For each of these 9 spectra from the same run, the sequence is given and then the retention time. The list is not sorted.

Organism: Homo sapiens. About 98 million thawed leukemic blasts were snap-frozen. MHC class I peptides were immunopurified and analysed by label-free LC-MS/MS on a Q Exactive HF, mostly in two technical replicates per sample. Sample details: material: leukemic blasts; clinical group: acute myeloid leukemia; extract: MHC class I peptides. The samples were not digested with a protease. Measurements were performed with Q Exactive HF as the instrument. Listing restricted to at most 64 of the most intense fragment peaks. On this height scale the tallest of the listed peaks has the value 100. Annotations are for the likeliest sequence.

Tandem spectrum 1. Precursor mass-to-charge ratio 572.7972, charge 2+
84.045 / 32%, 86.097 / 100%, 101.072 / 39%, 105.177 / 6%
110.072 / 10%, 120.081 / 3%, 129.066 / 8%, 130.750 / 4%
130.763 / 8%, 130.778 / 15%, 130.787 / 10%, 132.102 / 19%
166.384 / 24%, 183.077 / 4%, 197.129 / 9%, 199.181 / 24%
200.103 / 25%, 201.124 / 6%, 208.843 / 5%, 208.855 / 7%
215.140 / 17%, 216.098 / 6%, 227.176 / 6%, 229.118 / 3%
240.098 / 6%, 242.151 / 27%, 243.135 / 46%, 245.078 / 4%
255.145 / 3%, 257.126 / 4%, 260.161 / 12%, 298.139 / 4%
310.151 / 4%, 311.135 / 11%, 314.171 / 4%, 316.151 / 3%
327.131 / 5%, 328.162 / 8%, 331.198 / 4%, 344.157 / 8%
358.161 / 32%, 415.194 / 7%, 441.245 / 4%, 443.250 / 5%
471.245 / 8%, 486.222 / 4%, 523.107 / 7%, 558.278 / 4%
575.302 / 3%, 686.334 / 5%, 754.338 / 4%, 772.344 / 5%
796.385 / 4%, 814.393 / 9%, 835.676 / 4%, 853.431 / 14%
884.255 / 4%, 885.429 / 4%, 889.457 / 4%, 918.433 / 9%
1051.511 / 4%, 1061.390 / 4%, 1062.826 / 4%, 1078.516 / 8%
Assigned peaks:
y1 132.102
y2 260.161
y3 331.198
b2 243.135
b3 358.161
b4 471.245
b5 558.278
b6 686.334
b7 814.393
b8 885.429
y2-H2O 242.151
y3-NH3 314.171
y4-H2O 441.245
b7-H2O 796.385
a2 215.140
a4 443.250
internal-DLS-H2O 298.139
internal-DLS 316.151
internal-QQA 328.162
internal-SQQ 344.157
internal-SQQA 415.194
imm E-H2O 84.045
imm L/I 86.097
imm Q 101.072
Sequence: IEDLSQQAQL
ID confidence: 0.99
Next best: none
Eluted at 58.5 min

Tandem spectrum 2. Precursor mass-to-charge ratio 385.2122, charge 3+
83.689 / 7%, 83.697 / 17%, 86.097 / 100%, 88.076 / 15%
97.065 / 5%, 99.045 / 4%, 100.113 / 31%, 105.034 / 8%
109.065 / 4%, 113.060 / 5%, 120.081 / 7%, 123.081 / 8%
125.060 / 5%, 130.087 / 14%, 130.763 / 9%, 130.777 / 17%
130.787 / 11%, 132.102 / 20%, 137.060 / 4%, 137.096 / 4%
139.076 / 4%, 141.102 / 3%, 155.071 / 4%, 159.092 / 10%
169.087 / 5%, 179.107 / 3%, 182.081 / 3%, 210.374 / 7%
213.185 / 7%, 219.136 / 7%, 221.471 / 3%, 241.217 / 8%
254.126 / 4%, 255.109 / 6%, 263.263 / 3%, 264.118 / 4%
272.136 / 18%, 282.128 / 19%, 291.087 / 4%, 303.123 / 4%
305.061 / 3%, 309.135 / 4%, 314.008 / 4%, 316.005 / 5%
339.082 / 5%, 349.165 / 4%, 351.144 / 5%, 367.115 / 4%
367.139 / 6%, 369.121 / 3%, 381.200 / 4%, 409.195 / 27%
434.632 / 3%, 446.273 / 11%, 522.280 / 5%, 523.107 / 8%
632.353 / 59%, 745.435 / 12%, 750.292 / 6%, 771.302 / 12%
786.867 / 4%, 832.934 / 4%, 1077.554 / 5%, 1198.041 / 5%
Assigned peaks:
y1 132.102
y4 446.273
y5 632.353
y6 745.435
b2 272.136
b3 409.195
b4 522.280
b2-H2O 254.126
b2-NH3 255.109
a3 381.200
imm L/I 86.097
imm W 159.092
Sequence: DRHIWRSAL
ID confidence: 0.99
Next best: none
Eluted at 50.4 min

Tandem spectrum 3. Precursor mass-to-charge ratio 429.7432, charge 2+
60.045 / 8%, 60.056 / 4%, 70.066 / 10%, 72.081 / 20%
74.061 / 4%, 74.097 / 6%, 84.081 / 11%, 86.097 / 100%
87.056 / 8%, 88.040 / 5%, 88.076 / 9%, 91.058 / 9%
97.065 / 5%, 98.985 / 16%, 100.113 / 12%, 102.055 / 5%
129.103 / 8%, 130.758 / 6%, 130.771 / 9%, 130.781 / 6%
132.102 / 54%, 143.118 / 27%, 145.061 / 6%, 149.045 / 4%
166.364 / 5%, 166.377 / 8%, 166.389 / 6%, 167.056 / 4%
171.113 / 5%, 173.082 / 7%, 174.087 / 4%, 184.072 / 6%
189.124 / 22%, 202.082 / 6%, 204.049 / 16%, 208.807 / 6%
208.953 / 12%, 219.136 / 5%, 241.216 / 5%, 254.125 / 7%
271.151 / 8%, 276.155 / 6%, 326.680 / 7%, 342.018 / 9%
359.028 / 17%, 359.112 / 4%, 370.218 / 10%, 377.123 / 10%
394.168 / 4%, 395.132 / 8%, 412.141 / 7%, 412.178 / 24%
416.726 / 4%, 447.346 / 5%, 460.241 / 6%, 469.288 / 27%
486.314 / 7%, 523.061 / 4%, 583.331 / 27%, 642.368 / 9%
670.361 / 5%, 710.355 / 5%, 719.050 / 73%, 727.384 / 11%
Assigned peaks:
y1 132.102
y2 189.124
y3 276.155
b2 271.151
b3 370.218
b4 469.288
b5 583.331
b6 670.361
b7 727.384
y2-H2O 171.113
b2-NH3 254.125
b6-H2O^2+ 326.680
b7-NH3 710.355
a1 87.056
a6 642.368
internal-SG 145.061
internal-NS-CO 174.087
internal-NS-H2O 184.072
internal-NS 202.082
imm S 60.045
imm V 72.081
imm L/I 86.097
Sequence: NRVVNSGL
ID confidence: 0.99
Next best: none
Eluted at 32.4 min

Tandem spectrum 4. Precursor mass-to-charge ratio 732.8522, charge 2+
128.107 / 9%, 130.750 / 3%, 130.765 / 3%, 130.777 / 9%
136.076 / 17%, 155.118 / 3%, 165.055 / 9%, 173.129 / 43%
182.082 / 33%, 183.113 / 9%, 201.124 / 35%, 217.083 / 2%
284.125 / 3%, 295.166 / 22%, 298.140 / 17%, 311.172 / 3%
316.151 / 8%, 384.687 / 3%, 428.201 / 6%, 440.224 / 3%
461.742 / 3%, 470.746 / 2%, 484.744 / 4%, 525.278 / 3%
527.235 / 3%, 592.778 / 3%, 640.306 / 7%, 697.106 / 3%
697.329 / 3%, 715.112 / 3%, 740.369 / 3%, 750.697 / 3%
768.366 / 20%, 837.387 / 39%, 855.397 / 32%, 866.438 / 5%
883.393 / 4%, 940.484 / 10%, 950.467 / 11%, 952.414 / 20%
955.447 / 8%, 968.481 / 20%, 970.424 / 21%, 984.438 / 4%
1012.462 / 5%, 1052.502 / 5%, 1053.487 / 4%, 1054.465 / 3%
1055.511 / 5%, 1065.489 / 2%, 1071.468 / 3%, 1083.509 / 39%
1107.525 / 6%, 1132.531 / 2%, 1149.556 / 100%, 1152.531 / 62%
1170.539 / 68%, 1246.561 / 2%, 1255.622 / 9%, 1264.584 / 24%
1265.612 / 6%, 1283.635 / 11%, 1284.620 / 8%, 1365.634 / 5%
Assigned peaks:
y1 182.082
y2 295.166
y8 866.438
y10 1052.502
y11 1149.556
y12 1264.584
y13 1365.634
b2 201.124
b3 316.151
b9 955.447
b11 1083.509
b12 1170.539
b13 1283.635
y11-NH3 1132.531
y12-H2O 1246.561
b2-H2O 183.113
b3-H2O 298.140
b11-H2O 1065.489
b12-H2O 1152.531
b13-H2O 1265.612
a2 173.129
a11 1055.511
a13 1255.622
internal-TD 217.083
internal-PGE 284.125
internal-PGER 440.224
internal-PGEREA 640.306
imm Y 136.076
Sequence: VTDPGEREAGASLY
ID confidence: 0.99
Next best: none
Eluted at 46.3 min

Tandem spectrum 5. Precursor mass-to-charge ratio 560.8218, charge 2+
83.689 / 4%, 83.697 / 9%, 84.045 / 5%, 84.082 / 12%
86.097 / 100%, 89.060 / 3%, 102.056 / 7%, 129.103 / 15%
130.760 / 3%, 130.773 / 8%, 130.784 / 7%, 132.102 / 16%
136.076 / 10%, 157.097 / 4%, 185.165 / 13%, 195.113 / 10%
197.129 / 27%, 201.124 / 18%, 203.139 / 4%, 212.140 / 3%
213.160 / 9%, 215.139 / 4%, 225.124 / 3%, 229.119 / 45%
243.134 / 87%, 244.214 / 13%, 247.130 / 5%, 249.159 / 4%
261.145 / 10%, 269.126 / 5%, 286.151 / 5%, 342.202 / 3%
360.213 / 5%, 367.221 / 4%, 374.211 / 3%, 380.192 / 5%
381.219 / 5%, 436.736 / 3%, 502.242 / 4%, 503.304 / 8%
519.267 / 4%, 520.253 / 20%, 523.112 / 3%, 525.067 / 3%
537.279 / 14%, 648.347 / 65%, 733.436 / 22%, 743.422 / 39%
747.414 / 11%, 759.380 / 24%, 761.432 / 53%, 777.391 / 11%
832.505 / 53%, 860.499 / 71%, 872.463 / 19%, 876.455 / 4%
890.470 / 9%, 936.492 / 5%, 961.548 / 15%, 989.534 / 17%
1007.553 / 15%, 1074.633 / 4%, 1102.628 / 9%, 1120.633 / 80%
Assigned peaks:
y1 132.102
y2 261.145
y3 360.213
b2 286.151
b4 520.253
b5 648.347
b6 761.432
b6^2+ 381.219
b7 860.499
b8 989.534
y2-H2O 243.134
y3-H2O 342.202
b2-NH3 269.126
b4-H2O 502.242
b6-H2O 743.422
a1 102.056
a6 733.436
a7 832.505
a8 961.548
p 1120.633
internal-IV-CO 185.165
internal-VE-CO 201.124
internal-IV 213.160
internal-VE 229.119
imm E-H2O 84.045
imm K-NH3 84.082
imm L/I 86.097
imm Y 136.076
Sequence: ERYAKIVEI
ID confidence: 0.99
Next best: none
Eluted at 58.7 min

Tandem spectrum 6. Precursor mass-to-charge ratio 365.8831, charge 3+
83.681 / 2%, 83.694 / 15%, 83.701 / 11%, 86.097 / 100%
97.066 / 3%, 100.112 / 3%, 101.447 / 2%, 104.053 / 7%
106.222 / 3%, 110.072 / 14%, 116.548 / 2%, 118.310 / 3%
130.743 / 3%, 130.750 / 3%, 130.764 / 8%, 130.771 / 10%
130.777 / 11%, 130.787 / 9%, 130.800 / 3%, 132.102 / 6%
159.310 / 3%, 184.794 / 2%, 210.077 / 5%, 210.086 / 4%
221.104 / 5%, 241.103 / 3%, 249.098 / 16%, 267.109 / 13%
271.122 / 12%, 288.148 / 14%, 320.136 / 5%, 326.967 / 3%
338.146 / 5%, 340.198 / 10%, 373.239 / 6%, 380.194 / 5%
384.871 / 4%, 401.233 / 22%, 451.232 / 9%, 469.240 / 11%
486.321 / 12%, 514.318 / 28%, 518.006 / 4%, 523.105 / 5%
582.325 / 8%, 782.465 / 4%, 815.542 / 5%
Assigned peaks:
y1 132.102
y3 340.198
y4 469.240
y5 582.325
b2 288.148
b3 401.233
b4 514.318
y4-H2O 451.232
b2-NH3 271.122
a3 373.239
a4 486.321
internal-EH-H2O 249.098
internal-EH 267.109
internal-EHA-H2O 320.136
internal-EHA 338.146
internal-IEH 380.194
imm L/I 86.097
imm M 104.053
imm H 110.072
Sequence: MRLLIEHAL
ID confidence: 0.99
Next best: none
Eluted at 78.6 min

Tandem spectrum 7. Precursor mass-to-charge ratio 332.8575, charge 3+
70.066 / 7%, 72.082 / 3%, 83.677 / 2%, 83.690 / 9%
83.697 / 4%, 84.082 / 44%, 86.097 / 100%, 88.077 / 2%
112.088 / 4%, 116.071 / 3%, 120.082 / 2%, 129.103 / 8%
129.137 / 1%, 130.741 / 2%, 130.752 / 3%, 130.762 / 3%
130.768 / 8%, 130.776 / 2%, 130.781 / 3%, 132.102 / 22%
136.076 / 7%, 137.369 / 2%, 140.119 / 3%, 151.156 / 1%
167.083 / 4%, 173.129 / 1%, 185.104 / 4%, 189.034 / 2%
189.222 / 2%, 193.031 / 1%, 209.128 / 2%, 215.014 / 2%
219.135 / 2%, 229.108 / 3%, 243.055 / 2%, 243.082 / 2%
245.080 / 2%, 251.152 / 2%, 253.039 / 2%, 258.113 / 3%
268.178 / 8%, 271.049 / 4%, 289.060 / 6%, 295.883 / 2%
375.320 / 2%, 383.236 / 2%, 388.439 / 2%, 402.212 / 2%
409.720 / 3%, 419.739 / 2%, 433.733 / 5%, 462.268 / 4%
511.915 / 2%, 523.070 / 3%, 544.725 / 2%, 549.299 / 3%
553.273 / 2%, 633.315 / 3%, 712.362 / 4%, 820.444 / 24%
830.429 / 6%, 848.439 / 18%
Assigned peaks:
y1 132.102
y2 219.135
y4 462.268
y5 549.299
y6 712.362
b2-NH3 268.178
b7-NH3 848.439
imm K-NH3 84.082
imm L/I 86.097
imm R-NH3 112.088
imm Y 136.076
Sequence: KRYSRSSL
ID confidence: 0.99
Next best: none
Eluted at 15.1 min

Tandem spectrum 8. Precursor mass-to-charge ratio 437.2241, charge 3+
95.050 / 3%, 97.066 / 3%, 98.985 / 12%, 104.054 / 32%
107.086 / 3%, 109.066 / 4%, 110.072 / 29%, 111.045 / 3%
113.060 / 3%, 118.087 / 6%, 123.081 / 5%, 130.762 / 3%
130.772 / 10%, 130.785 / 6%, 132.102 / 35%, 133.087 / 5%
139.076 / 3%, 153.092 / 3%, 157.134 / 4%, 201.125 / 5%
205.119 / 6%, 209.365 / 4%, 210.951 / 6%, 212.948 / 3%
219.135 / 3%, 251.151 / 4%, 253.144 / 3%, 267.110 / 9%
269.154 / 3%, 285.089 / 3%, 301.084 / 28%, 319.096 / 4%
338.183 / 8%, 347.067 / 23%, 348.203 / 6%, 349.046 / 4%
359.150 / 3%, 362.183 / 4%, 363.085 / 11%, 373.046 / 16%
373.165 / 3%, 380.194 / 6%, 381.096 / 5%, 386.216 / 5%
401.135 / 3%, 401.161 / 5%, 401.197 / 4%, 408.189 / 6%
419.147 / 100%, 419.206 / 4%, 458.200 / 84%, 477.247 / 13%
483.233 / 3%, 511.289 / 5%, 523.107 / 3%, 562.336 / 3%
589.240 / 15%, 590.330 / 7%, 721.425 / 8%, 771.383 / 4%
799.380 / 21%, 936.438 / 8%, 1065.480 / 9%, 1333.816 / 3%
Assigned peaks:
y1 132.102
y4 511.289
y6 721.425
b4 458.200
b5 589.240
b7 799.380
b8 936.438
b9 1065.480
a7 771.383
internal-PIH 348.203
internal-IHE-H2O 362.183
internal-IHE 380.194
internal-PIHE 477.247
internal-PIHEL 590.330
imm M 104.054
imm H 110.072
Sequence: REGDMPIHELL
ID confidence: 0.99
Next best: none
Eluted at 75.0 min

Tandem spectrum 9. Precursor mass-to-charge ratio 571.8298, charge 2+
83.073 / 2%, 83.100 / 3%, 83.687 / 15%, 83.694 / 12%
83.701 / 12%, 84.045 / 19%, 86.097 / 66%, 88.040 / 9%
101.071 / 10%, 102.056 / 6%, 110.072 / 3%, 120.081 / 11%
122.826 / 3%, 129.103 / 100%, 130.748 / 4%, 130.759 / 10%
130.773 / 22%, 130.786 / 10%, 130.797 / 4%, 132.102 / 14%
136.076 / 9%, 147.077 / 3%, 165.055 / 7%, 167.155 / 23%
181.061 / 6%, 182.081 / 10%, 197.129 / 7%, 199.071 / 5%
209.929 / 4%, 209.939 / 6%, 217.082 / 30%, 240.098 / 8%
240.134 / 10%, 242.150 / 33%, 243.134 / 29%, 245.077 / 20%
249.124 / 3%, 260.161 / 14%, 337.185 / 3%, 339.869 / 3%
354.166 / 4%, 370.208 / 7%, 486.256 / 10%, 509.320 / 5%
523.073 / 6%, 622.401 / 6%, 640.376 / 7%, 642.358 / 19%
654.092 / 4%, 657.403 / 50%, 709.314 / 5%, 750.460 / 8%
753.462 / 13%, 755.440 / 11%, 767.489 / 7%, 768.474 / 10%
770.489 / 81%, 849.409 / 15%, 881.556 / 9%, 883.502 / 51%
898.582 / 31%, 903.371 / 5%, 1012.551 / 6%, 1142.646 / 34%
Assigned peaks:
y1 132.102
y2 260.161
y5 657.403
y6 770.489
y7 898.582
b2 245.077
b4 486.256
b5 642.358
b6 755.440
b7 883.502
y2-H2O 242.150
y2-NH3 243.134
y3-H2O 370.208
y5-NH3 640.376
y6-NH3 753.462
y7-NH3 881.556
a1 88.040
a2 217.082
p 1142.646
imm E-H2O 84.045
imm L/I 86.097
imm Q 101.071
imm E 102.056
Sequence: DEKLRLQQL
ID confidence: 0.99
Next best: none
Eluted at 60.3 min